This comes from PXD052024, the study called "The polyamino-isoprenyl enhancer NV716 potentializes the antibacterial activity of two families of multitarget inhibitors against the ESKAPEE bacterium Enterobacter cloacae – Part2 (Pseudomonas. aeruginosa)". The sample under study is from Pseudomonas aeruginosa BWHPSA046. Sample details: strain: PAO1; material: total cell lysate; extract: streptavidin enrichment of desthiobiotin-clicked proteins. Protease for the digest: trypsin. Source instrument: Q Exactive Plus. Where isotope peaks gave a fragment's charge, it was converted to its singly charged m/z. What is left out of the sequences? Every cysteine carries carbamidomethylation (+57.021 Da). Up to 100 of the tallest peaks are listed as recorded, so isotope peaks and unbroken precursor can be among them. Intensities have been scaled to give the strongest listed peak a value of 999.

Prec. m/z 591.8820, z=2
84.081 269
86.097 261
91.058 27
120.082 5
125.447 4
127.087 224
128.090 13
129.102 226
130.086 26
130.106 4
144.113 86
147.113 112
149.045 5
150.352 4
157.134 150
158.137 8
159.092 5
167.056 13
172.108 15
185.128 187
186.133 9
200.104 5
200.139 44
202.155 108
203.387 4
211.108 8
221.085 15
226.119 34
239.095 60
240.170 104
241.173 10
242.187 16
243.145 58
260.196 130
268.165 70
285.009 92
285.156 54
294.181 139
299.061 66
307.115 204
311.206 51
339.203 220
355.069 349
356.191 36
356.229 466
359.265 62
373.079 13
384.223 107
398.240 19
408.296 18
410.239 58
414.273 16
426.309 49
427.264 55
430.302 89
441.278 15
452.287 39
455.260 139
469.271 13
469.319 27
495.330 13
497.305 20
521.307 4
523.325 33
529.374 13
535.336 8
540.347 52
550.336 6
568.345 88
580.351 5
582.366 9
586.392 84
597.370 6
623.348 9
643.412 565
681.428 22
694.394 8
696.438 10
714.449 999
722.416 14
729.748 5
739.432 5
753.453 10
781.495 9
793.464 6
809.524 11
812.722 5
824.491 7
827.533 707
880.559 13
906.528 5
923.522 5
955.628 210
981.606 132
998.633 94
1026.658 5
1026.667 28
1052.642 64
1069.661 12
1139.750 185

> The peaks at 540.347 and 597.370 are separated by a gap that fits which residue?
Between the peaks lies a gap of 57.023, matching glycine (G), for which the residue mass is 57.021.

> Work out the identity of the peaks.
147.113	y1+
260.196	y2+
359.265	y3+
430.302	y4+
529.374	y5+
586.392	y6+
643.412	y7+
714.449	y8+
827.533	y9+
414.273	y9++
998.633	y10+
1069.661	y11+
535.336	y11++
185.128	b2+
356.229	b3+
540.347	b5+
597.370	b6+
824.491	b9+
129.102	y1-H2O+
130.086	y1-NH3+
242.187	y2-H2O+
981.606	y10-NH3+
1052.642	y11-NH3+
339.203	b3-NH3+
452.287	b4-NH3+
523.325	b5-NH3+
157.134	a2+
243.145	int. AK(+43.01)
285.156	int. AGGV
427.264	int. AK(+43.01)LA
84.081	imm K-NH3
86.097	imm L/I
130.106	y1-H2O+ isotope
158.137	a2+ isotope
186.133	b2+ isotope

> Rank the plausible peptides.
LAK(+43.01)LAGGVAVIK (confidence 90%)

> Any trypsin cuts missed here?
Zero missed sites.

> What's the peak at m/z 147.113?
Peak m/z 147.113 -> y1+: the last residue (K), charge 1+.

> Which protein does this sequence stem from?
Chaperonin GroEL (groEL, P30718), residues 369 to 380.

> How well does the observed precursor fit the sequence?
The deviation from the calculated m/z of 591.8821 is -0.1 ppm.